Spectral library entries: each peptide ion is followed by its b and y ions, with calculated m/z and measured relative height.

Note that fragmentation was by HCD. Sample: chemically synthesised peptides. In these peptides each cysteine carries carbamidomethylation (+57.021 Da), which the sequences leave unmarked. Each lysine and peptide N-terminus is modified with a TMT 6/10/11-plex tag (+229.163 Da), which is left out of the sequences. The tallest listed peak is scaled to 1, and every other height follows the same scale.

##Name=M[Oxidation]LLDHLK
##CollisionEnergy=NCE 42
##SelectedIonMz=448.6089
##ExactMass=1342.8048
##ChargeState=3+
m/z (Th)	Intensity	annotation
313.713	0.11	y3^2+
371.226	0.02	y4^2+
376.276	1.00	y1
377.206	0.24	b1
489.360	0.75	y2
490.290	0.12	b2
603.374	0.02	b3
626.419	0.07	y3
718.401	0.06	b4
741.446	0.03	y4
END

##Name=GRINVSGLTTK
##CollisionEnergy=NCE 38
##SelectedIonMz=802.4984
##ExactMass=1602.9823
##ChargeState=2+
m/z (Th)	Intensity	annotation
287.192	0.08	b1
376.276	1.00	y1
443.293	0.39	b2
477.323	0.50	y2
513.817	0.08	b8^2+
556.377	0.11	b3
564.340	0.11	b9^2+
578.371	0.34	y3
614.864	0.05	b10^2+
659.406	0.13	y10^2+
670.420	0.16	b4
691.455	0.08	y4
748.477	0.24	y5
769.488	0.08	b5
835.509	0.39	y6
934.577	0.11	y7
1026.626	0.08	b8
1048.620	0.21	y8
1127.673	0.08	b9
1161.704	0.26	y9
1228.721	0.18	b10
END

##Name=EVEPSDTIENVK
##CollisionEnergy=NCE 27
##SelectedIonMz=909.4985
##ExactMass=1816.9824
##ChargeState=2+
m/z (Th)	Intensity	annotation
359.213	0.33	b1
376.276	0.35	y1
458.281	0.28	b2
475.344	0.10	y2
587.324	1.00	b3
589.387	0.23	y3
616.340	0.06	y9^2+
718.430	0.15	y4
771.409	0.05	b5
886.436	0.49	b6
932.561	0.48	y6
987.483	0.07	b7
1100.567	0.06	b8
1134.620	0.04	y8
1229.610	0.11	b9
1231.673	0.62	y9
1343.653	0.08	b10
1360.716	0.15	y10
1442.721	0.10	b11
1459.784	0.12	y11
END

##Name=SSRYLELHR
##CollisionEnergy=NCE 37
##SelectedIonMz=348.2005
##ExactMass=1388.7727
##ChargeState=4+
m/z (Th)	Intensity	annotation
156.593	0.12	y2^2+
175.119	0.58	y1
213.135	0.02	y3^2+
280.671	1.00	b3^2+
312.178	0.40	y2
317.202	0.06	b1
362.203	0.21	b4^2+
404.234	0.11	b2
418.745	0.11	b5^2+
425.262	0.12	y3
483.266	0.09	b6^2+
537.296	0.03	y8^2+
554.305	0.06	y4
560.335	0.03	b3
667.389	0.02	y5
723.399	0.02	b4
END

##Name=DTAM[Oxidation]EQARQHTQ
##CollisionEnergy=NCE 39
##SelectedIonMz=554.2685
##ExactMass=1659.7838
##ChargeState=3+
m/z (Th)	Intensity	annotation
147.076	0.86	y1
248.124	0.74	y2
345.197	0.27	b1
370.694	0.02	y6^2+
385.183	0.08	y3
434.723	0.03	y7^2+
446.245	0.41	b2
517.282	1.00	b3
574.782	0.28	b8^2+
638.811	0.35	b9^2+
664.317	0.15	b4
669.343	0.07	y5
707.341	0.19	b10^2+
740.380	0.12	y6
793.360	0.06	b5
868.438	0.05	y7
921.419	0.01	b6
997.481	0.04	y8
END

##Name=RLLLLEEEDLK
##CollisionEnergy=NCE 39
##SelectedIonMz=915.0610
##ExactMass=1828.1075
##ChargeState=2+
m/z (Th)	Intensity	annotation
376.276	0.72	y1
386.271	0.64	b1
419.807	0.04	b5^2+
489.360	1.00	y2
499.355	0.17	b2
604.387	0.13	y3
612.439	0.16	b3
670.885	0.07	b9^2+
725.523	0.15	b4
733.429	0.12	y4
838.608	0.05	b5
862.472	0.12	y5
967.650	0.20	b6
991.515	0.08	y6
1096.693	0.14	b7
1104.599	0.06	y7
1217.683	0.04	y8
1225.735	0.17	b8
1330.767	0.04	y9
1340.762	0.80	b9
1443.851	0.05	y10
END

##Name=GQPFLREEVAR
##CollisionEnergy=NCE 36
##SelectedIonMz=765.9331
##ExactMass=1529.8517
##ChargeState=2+
m/z (Th)	Intensity	annotation
175.119	1.00	y1
246.156	0.06	y2
287.192	0.24	b1
345.224	0.24	y3
415.250	0.50	b2
464.782	0.09	b6^2+
474.267	0.16	y4
510.285	0.32	y8^2+
558.812	0.11	y9^2+
593.825	0.23	b8^2+
603.310	0.10	y5
622.841	0.09	y10^2+
643.359	0.11	b9^2+
678.877	0.19	b10^2+
772.456	0.16	b5
1057.599	0.15	b7
1116.616	0.16	y9
1186.642	0.24	b8
1285.710	0.10	b9
1356.747	0.35	b10
END

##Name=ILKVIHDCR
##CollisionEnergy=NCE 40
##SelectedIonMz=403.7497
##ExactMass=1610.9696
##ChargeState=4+
m/z (Th)	Intensity	annotation
175.119	0.12	y1
294.121	0.09	y4^2+
335.150	0.77	y2
343.254	0.37	b1
407.302	1.00	b3^2+
450.177	0.17	y3
456.338	0.22	b2
456.836	0.22	b4^2+
513.378	0.03	b5^2+
587.235	0.17	y4
700.320	0.05	y5
799.388	0.02	y6
END